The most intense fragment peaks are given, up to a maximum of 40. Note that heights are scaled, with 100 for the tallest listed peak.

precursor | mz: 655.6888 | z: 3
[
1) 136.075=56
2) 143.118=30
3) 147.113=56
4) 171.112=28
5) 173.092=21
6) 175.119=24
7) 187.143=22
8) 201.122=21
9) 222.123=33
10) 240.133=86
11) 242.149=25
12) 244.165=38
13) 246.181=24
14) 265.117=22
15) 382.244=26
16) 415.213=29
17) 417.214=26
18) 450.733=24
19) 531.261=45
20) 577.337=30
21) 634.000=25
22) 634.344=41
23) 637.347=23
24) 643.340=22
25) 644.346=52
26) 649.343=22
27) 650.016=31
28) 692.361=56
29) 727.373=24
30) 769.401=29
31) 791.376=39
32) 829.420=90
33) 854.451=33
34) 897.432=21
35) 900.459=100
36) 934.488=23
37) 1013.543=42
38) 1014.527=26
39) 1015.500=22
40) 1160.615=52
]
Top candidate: EKGLTYLFIAHDLSMVK
Estimated confidence: secure
Lower-ranked matches: none
PTMs: none | Calculated monoisotopic mass: 1964.0441 Da | Precursor error: +0.2 ppm | Explained intensity: 60% | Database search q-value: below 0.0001 | Protein match: Oligopeptide ABC transporter ATP-binding protein (BATR1942_03370, A0ABN3Z9S8) | Protein positions: 199-215 | Organism: Bacillus atrophaeus | Measured neutral mass: 1964.045 Da | Order not fixed by the main ion series: E1-K2, G3-L4, T5-Y6, L13-M15
Fragment ions: 136.075 imm. Y, 143.118 GL-28 internal, 147.113 y(1), 171.112 GL internal, 201.122 LS internal, 240.133 b(2)-18, 246.181 y(2), 265.117 TY internal, 415.213 y(7)^2, 450.733 y(8)^2, 577.337 y(5), 637.347 b(11)^2, 650.016 precursor-17^3, 692.361 b(6), 769.401 y(13)^2, 829.420 y(7), 854.451 y(15)^2, 900.459 y(8), 1013.543 y(9), 1160.615 y(10)

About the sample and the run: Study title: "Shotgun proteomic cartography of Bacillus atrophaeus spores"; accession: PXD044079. This sample is of Bacillus atrophaeus ATCC 9372 origin. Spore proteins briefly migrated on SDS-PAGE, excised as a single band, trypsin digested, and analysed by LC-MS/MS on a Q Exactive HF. Recorded for this sample: strain: ATCC 9372; material: spores; extract: SDS-PAGE single band, trypsin digest. Proteins were cut into peptides with trypsin. Instrument | Q Exactive HF.